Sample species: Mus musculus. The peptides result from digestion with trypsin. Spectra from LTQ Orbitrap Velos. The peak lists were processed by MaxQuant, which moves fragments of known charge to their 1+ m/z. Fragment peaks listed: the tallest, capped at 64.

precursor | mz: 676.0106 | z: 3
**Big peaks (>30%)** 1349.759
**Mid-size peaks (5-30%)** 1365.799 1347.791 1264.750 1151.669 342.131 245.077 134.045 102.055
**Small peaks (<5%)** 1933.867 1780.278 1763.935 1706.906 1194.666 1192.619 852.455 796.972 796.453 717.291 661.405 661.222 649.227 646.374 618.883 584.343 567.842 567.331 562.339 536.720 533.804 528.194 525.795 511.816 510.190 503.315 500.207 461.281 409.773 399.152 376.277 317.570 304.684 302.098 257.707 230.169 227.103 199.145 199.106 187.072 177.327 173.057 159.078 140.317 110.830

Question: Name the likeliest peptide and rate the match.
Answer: VVVHK(tmt)ETEITPEDGED
Confidence: confident

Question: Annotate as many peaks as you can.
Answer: imm E = 102.055, y(1) = 134.045, b(2) = 199.145, tag ion = 230.169, y(2)-H2O = 245.077, y(3)-H2O = 302.098, internal PED = 342.131, internal PEDG = 399.152, b(7)++ = 511.816, internal PEDGE = 528.194, b(8)-H2O++ = 567.331, y(6) = 661.222, b(12)++ = 796.453, b(8) = 1151.669, b(9) = 1264.750, b(10)-H2O = 1347.791, b(10) = 1365.799, b(13) = 1706.906, b(14) = 1763.935

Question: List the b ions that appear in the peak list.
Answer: b2, b7, b8, b9, b10, b12, b13 and b14.

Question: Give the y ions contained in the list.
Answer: y1 and y6.